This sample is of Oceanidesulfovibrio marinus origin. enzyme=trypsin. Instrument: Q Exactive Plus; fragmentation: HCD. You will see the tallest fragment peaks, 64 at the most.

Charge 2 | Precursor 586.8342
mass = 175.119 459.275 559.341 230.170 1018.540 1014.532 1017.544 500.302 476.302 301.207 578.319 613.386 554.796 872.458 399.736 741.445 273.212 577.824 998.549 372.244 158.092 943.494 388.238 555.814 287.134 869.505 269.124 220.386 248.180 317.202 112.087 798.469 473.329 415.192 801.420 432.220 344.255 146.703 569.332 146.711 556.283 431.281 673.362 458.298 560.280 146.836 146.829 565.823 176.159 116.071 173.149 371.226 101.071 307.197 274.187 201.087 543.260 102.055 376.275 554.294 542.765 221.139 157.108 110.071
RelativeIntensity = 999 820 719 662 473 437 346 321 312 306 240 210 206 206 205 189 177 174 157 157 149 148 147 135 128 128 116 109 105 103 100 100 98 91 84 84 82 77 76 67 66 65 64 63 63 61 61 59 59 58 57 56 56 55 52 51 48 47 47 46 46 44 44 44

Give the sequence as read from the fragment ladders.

At charge 2+, a precursor m/z of 586.8342 gives a neutral mass of 1171.654 Da.

y series, read from the C-terminus, starting from water plus a proton (19.018):
y1 175.119: +156.101 = R
y? 432.220: +257.101 = a gap, perhaps A + W, or C(+57.02) + P, or E + Q
y? 560.280: +128.060 = Q
y? 673.362: +113.082 = L/I
y? 801.420: +128.058 = Q
y? 872.458: +71.038 = A
From: last y ion; to: whole peptide (MH+); difference: 300.20 = A with the terminal +229.16

b ladder, read from the N-terminal end, beginning with a proton (1.007):
b1 301.207: +300.200 = A with the terminal +229.16
b2 372.244: +71.037 = A
b3 500.302: +128.058 = Q
b4 613.386: +113.084 = L/I
b5 741.445: +128.059 = Q
b6 798.469: +57.024 = G
b7 869.505: +71.036 = A
b8 998.549: +129.044 = E
End of the b ladder to MH+ - H2O: 156.10 = R

The matching peptide is (+229.16)-AAQLQGAER; 1171.651 Da is its calculated mass. The masses do not tell L from I, so that choice is not read from the ladders.

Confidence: 99%
What each peak is:
Q immonium	101.07
E immonium	102.06
R-17 immonium	112.09
y1-18	157.11
y1-17	158.09
y1	175.12
whole tag	230.17
a1	273.21
y2-17	287.13
b1	301.21
b2	372.24
y4-17	415.19
y4	432.22
b3	500.30
y5	560.28
prec-18(2+)	577.82
prec-17(2+)	578.32
b4	613.39
y6	673.36
b5	741.45
b6	798.47
y7	801.42
b7	869.51
y8	872.46
b8	998.55